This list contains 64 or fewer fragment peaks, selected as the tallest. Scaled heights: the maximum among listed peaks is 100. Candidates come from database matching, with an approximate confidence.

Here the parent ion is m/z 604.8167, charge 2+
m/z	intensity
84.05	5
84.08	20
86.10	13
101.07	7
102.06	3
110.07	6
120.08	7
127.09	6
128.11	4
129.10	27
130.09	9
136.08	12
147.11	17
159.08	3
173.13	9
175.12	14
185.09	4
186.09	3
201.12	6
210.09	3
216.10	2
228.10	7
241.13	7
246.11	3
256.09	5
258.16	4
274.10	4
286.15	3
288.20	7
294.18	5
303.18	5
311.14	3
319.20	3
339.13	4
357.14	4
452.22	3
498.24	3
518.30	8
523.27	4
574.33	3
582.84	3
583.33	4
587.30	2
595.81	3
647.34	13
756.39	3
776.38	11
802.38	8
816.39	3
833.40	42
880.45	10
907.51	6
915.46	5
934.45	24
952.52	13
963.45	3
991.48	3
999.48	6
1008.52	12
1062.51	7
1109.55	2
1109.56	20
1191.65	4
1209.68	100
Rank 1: VTQSDRDLFK
Match confidence: 0.99
Next best: none
Molecular formula: C52H85N15O18
Calculated monoisotopic mass: 1207.6197 Da
Intensity explained: 34%
Measured neutral mass: 1207.619 Da
Annotated peaks: 84.05 = Q-17 immonium, 84.08 = K-17 immonium, 86.10 = L/I immonium, 101.07 = Q immonium, 120.08 = F immonium, 129.10 = y1-18, 130.09 = y1-17, 147.11 = y1, 173.13 = a2, 201.12 = b2, 294.18 = y2, 595.81 = p-18(2+), 802.38 = b7, 880.45 = y7, 915.46 = b8, 991.48 = y8-17, 1008.52 = y8, 1062.51 = b9, 1109.56 = y9

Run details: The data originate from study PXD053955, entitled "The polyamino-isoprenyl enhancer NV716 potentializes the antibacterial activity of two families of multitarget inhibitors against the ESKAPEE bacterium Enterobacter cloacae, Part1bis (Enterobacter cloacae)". This one is from Enterobacter cloacae. Recorded for this sample: strain: ATCC 23355; material: cell lysate; extract: streptavidin enrichment of click-labelled proteins. Enzyme: trypsin. Tandem mass spectra were obtained on Q Exactive Plus. The peak lists were processed by MaxQuant, which moves fragments of known charge to their 1+ m/z.